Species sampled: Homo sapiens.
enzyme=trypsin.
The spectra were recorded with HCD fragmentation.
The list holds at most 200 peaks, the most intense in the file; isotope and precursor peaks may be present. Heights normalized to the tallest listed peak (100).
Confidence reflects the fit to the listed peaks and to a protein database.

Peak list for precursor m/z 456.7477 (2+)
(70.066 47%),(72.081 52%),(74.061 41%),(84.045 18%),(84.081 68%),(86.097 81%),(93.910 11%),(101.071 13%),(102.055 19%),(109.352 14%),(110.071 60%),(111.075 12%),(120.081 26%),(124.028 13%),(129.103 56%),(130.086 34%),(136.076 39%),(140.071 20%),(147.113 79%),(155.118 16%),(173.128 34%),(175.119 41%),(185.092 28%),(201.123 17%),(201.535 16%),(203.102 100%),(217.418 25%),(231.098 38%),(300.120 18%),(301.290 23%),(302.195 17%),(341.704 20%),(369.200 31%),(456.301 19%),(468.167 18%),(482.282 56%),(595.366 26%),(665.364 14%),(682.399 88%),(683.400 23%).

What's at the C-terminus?
Arginine [R].

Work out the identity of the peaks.
175.119 y1+
369.200 y2+
482.282 y3+
595.366 y4+
682.399 y5+
341.704 y5++
231.098 b2+
300.120 b3-H2O+
74.061 a1+
203.102 a2+
173.128 internal SI-CO
201.123 internal SI
84.045 E-H2O immonium
86.097 L/I immonium
102.055 E immonium
110.071 H immonium
111.075 H immonium isotope
683.400 y5+ isotope

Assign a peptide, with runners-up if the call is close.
{"TESIIH(cam)R": "very likely, 90%"}

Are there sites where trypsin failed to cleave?
The peptide contains none.